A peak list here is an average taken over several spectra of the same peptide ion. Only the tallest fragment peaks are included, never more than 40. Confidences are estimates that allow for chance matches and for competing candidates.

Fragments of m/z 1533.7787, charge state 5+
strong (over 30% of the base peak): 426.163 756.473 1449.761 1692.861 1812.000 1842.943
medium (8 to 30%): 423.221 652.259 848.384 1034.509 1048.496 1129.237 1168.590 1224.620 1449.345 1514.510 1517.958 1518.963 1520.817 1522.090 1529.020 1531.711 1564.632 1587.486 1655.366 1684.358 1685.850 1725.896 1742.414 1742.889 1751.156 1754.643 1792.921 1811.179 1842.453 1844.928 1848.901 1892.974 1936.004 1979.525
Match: DYFPEPVTVSWNSGALTSGVHTFPAVLQSSGLYSLSSVVTVPSSSLGTQTYIC(cam)NVNHKPSNTKVDKRVEPK (prob. 60%)
Peak labels: internal PEPV at 423.22, b3+ at 426.16, b5+ at 652.26, y6+ at 756.47, b7+ at 848.38, b9+ at 1048.50, y30-NH3++ at 1684.36, y30++ at 1692.86, y31++ at 1742.41, y31++ isotope at 1742.89, y32++ at 1792.92, y33++ at 1842.45, y33++ isotope at 1842.94

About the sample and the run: Note that fragmentation was by HCD.